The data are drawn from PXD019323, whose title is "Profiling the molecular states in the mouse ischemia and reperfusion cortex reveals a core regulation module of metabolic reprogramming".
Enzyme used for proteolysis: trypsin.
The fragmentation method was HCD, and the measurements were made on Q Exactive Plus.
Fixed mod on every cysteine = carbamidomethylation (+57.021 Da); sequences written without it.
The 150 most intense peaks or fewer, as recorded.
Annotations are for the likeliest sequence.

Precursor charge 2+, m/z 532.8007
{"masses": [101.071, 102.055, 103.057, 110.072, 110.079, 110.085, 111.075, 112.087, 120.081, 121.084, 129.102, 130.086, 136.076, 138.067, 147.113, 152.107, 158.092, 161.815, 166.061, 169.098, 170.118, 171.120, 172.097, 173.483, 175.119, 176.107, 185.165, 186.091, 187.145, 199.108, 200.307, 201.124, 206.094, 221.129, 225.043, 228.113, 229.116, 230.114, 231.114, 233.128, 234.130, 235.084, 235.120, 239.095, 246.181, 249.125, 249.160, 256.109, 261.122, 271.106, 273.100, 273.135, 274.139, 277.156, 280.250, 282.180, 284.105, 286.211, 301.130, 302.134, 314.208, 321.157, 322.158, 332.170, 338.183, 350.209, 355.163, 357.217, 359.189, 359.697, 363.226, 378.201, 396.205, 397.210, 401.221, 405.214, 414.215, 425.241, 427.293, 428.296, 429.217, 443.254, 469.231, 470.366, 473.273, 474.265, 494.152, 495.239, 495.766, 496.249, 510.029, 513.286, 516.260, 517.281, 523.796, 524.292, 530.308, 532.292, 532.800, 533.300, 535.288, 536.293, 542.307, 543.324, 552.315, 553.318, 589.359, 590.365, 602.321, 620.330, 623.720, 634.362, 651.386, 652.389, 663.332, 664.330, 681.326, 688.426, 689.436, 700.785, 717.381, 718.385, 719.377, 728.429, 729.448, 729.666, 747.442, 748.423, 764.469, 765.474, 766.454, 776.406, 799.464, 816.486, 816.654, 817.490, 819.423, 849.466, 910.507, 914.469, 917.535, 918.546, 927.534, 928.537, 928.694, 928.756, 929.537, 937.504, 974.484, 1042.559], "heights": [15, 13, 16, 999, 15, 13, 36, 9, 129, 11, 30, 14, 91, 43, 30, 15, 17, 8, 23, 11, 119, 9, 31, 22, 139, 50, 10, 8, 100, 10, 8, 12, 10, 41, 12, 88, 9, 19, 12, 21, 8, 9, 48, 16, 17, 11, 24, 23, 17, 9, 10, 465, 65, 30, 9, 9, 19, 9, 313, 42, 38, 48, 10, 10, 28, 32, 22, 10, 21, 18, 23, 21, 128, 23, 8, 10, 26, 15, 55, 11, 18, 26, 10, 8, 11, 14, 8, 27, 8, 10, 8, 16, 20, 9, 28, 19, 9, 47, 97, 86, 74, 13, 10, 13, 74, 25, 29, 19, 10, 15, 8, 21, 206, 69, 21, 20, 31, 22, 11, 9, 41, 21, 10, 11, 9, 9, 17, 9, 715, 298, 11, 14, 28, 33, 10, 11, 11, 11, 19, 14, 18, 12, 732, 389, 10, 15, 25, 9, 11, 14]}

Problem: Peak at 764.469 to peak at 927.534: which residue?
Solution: Spacing 163.065 -> tyrosine (Y), residue mass 163.063.

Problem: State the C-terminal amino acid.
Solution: Arginine, R.

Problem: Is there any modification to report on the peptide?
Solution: Yes. Modification(s): hydroxyisobutyrylation on K5.

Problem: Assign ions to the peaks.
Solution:
m/z 175.119: y1 +R
m/z 338.183: y2 +Y
m/z 552.315: y3 +K(+86.04)
m/z 651.386: y4 +V
m/z 764.469: y5 +L
m/z 927.534: y6 +Y
m/z 301.130: b2 +HY
m/z 414.215: b3 +L
m/z 513.286: b4 +V
m/z 158.092: y1-17
m/z 321.157: y2-17
m/z 535.288: y3-17
m/z 634.362: y4-17
m/z 747.442: y5-17
m/z 910.507: y6-17
m/z 396.205: b3-18
m/z 273.135: a2
m/z 523.796: parent-18(2+)
m/z 532.800: parent(2+)
m/z 249.160: int. YL-28
m/z 277.156: int. YL
m/z 286.211: int. VK(+86.04)-28
m/z 314.208: int. VK(+86.04)
m/z 350.209: int. K(+86.04)Y-28
m/z 378.201: int. K(+86.04)Y
m/z 427.293: int. LVK(+86.04)
m/z 110.072: Imm-H
m/z 112.087: Imm-R-17
m/z 136.076: Imm-Y
m/z 111.075: Imm-H+i
m/z 274.139: a2+i
m/z 302.134: b2+i
m/z 322.158: y2-17+i
m/z 397.210: b3-18+i
m/z 428.296: int. LVK(+86.04)+i
m/z 533.300: parent(2+)+i
m/z 536.293: y3-17+i
m/z 553.318: y3+i
m/z 652.389: y4+i
m/z 765.474: y5+i
m/z 928.537: y6+i
m/z 929.537: y6+2i

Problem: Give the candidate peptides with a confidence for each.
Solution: HYLVK(+86.04)YR
Probability correct: 0.90

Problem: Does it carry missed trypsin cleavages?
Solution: It has none.